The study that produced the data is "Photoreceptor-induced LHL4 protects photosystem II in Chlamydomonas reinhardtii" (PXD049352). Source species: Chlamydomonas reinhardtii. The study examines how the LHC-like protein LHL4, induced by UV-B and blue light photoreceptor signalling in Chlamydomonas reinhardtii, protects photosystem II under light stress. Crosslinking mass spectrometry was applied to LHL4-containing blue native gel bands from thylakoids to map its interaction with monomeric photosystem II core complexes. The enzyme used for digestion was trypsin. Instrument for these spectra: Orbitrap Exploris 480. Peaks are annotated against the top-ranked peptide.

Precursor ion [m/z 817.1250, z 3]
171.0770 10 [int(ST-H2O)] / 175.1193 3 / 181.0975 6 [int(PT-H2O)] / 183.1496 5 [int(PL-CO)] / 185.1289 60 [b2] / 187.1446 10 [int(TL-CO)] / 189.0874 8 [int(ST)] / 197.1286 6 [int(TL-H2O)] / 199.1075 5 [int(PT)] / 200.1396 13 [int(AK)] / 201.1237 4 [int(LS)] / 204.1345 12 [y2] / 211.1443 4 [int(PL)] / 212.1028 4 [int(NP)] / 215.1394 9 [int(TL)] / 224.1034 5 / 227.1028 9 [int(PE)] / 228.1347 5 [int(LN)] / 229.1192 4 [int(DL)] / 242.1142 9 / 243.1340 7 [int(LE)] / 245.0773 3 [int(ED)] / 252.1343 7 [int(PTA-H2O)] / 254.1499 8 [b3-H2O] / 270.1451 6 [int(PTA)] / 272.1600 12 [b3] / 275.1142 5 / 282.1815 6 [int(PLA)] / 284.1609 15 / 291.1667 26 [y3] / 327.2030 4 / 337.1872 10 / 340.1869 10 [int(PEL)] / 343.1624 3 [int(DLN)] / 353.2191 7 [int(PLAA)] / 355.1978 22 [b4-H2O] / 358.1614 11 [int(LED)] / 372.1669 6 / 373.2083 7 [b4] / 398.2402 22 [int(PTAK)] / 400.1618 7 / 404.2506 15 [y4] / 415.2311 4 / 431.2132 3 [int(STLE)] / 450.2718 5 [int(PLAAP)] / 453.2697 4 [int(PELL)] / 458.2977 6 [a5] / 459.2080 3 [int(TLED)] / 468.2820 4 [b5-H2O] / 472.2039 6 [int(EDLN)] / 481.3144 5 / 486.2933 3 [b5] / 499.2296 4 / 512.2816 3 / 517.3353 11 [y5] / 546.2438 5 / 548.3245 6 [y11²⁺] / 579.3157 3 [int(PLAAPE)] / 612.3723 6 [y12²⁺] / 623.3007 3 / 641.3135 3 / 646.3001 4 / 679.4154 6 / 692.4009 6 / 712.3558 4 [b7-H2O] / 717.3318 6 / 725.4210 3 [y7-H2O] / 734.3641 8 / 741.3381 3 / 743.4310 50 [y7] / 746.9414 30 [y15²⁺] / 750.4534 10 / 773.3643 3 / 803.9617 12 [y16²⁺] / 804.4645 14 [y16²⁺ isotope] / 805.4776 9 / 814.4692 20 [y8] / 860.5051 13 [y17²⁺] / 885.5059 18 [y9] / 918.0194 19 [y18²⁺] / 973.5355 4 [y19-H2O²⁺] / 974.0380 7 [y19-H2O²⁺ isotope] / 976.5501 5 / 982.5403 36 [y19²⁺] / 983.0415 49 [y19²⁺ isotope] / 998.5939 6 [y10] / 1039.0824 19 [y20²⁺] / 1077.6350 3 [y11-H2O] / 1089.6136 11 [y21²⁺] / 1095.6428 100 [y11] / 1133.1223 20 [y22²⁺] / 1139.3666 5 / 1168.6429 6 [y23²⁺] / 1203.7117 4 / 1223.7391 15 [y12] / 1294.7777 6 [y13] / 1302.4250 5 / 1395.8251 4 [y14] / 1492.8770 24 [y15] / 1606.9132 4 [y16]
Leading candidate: LASTLEDLNPTAKPLAAPELLSGK, 99%
Chemical formula: C109H185N27O36; Calculated monoisotopic mass: 2448.3476 Da; Cleavages seen: 21 of 23; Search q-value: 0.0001; Protein match: Plastid lipid-associated protein/fibrillin conserved domain-containing protein (CHLRE_03g188650v5, A0A2K3DY62); Observed mass: 2448.353 Da; Residues the ladder does not order: P18-E19, G23-K24